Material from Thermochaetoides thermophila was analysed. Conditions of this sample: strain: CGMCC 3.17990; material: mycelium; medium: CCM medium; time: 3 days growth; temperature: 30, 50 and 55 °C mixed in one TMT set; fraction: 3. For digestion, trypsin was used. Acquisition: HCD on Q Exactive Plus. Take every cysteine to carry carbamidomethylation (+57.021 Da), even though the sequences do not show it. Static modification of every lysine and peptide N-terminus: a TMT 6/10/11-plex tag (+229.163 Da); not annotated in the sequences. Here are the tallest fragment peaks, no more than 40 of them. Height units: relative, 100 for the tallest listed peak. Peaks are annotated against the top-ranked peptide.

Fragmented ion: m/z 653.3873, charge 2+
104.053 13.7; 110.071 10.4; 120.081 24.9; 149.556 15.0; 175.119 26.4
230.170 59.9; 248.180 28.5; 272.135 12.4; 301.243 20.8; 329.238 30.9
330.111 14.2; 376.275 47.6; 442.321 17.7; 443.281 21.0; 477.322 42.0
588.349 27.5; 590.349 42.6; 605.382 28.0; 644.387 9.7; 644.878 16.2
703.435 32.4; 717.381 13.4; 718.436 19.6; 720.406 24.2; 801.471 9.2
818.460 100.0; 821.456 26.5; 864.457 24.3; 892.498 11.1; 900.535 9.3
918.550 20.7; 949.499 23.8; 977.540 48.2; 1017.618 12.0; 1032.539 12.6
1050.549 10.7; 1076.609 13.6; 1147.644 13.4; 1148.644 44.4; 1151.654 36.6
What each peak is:
| m/z | ion |
|---|---|
| 175.119 | y1 |
| 588.349 | y5 |
| 717.381 | y6 |
| 864.457 | y7 |
| 977.540 | y8 |
| 329.238 | b1 |
| 442.321 | b2 |
| 718.436 | b4 |
| 918.550 | b6 |
| 1017.618 | b7 |
| 272.135 | y2-NH3 |
| 801.471 | b5-H2O |
| 900.535 | b6-H2O |
| 301.243 | a1 |
| 644.387 | prec-H2O++ |
| 644.878 | prec-NH3++ |
| 120.081 | imm F |
| 230.170 | whole tag |
Ranking:
#1 VLFETVVNR 99%
Modifications: only the fixed ones | Monoisotopic mass: 1304.7655 Da | Mass error: -4.2 ppm | Cleavages seen: 7 of 8 | Protein: mRNA 3'-end-processing protein RNA14 (CTHT_0016880, G0S2D8) | Organism: Chaetomium thermophilum | Precursor neutral mass: 1304.760 Da